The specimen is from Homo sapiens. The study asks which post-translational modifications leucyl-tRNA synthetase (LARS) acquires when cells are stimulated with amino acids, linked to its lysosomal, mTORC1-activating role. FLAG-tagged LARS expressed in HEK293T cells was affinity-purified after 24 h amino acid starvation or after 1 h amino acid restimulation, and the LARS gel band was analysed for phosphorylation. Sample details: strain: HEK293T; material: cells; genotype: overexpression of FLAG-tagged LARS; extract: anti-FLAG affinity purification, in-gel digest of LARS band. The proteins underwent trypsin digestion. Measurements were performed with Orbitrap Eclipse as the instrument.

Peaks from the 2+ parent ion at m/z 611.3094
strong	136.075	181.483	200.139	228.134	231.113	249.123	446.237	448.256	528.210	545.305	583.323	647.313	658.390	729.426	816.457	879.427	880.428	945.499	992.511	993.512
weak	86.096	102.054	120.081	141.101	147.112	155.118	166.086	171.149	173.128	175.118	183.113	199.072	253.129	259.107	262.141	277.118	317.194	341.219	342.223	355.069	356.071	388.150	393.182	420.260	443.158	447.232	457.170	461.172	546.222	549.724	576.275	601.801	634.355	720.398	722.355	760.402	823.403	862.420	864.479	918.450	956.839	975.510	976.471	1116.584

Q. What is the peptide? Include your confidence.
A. EFESAIVEAAR
Confidence: secure

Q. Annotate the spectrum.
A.
| m/z | ion |
|---|---|
| 86.10 | imm L/I |
| 102.05 | a1 |
| 120.08 | imm F |
| 175.12 | y1 |
| 249.12 | a2 |
| 259.11 | b2-H2O |
| 277.12 | b2 |
| 317.19 | y3 |
| 388.15 | b3-H2O |
| 446.24 | y4 |
| 545.31 | y5 |
| 546.22 | b5-H2O |
| 658.39 | y6 |
| 729.43 | y7 |
| 816.46 | y8 |
| 945.50 | y9 |
| 976.47 | b9 |

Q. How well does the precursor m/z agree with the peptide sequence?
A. Error +0.4 ppm vs. calculated m/z 611.3091.

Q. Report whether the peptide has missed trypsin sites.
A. The peptide contains none.

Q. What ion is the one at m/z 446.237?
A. For m/z 446.237, the assignment is y4: the last 4 residues (EAAR), charge 1+.